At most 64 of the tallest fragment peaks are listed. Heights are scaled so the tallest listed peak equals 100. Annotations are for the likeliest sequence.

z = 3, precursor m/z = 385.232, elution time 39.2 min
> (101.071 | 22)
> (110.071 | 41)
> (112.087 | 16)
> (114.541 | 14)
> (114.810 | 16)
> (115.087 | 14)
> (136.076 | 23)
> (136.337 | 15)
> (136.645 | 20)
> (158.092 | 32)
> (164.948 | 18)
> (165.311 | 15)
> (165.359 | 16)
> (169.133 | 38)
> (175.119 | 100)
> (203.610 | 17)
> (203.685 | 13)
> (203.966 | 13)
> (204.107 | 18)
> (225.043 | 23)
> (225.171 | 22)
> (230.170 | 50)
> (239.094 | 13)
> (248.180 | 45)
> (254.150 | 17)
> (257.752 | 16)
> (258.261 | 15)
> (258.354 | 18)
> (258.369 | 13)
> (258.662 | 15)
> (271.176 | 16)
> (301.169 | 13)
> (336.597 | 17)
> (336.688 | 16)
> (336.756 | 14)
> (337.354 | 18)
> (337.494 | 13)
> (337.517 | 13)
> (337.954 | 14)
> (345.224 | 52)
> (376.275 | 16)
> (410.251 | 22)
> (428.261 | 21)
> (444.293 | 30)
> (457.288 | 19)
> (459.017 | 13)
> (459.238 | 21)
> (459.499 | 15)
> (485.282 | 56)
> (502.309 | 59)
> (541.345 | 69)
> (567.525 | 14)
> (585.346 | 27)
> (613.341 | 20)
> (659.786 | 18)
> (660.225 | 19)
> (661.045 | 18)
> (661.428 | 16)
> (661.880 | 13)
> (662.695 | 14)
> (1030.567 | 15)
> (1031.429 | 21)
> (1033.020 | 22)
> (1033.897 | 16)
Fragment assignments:
101.07 Q immonium
112.09 R-NH3 immonium
158.09 y1-NH3
175.12 y1
254.15 PVG internal
271.18 y5^2
345.22 y3
410.25 b4-H2O
428.26 b4
444.29 y4
457.29 a5
485.28 b5
541.35 y5
585.35 a6
613.34 b6
Peptide candidates:
* RLASGQPVGLR 99%
Calculated monoisotopic mass: 1152.6727 Da
Intensity explained: 35%
Bonds covered: 6 of 10
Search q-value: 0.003
Source protein: Glutamine--tRNA ligase (Qars1, Q8BML9)
Position in protein: 629-639

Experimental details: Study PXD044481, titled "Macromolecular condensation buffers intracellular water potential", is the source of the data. The sample is from Mus musculus. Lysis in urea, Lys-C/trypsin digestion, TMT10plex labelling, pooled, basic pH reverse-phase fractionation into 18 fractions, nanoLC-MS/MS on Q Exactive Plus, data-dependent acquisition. Recorded for this sample: material: primary lung fibroblasts; tmt channels: control, hypoosmotic, hyperosmotic, low temperature, high temperature (duplicates) mixed in one run. Enzymatic digestion was performed using trypsin. Fragmented by HCD.